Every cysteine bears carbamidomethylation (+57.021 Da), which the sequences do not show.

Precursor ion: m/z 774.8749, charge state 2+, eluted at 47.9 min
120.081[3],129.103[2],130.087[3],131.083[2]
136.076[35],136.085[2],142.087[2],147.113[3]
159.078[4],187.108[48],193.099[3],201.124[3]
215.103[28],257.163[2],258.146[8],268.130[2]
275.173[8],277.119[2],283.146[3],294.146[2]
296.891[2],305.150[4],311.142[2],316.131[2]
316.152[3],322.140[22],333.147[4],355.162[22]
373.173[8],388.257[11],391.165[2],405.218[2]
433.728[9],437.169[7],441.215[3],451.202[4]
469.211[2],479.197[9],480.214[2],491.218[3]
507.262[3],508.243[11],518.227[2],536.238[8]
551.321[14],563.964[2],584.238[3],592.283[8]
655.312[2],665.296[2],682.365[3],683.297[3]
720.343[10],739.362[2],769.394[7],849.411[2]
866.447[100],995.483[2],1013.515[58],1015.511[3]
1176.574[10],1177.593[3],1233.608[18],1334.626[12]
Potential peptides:
1) DVTGYFPSMYLQK: very strong, 99%
Modifications: none
Elemental formula: C72H105N15O21S
Calculated monoisotopic mass: 1547.7330 Da
Mass error: +1.4 ppm
Intensity explained: 86%
Bond coverage: 11 of 12
Precursor neutral mass: 1547.735 Da
Order taken from the database: D1-V2
What each peak is:
- 120.081: imm(F)
- 129.103: y1-H2O
- 130.087: y1-NH3
- 131.083: internal-TG-CO
- 136.076: imm(Y)
- 147.113: y1
- 159.078: internal-TG
- 187.108: a2
- 201.124: internal-VT
- 215.103: b2
- 257.163: y2-H2O
- 258.146: y2-NH3
- 275.173: y2
- 283.146: internal-YF-CO
- 311.142: internal-YF
- 316.131: internal-PSM
- 316.152: b3
- 322.140: internal-TGY
- 355.162: b4-H2O
- 373.173: b4
- 388.257: y3
- 405.218: internal-YLQ
- 433.728: y7++
- 469.211: internal-TGYF
- 479.197: internal-PSMY
- 507.262: y8++
- 508.243: a5
- 518.227: b5-H2O
- 536.238: b5
- 551.321: y4
- 592.283: internal-PSMYL
- 665.296: b6-H2O
- 682.365: y5
- 720.343: internal-PSMYLQ
- 769.394: y6
- 866.447: y7
- 1013.515: y8
- 1176.574: y9
- 1233.608: y10

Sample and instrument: Source organism: Homo sapiens. Fragmentation | HCD.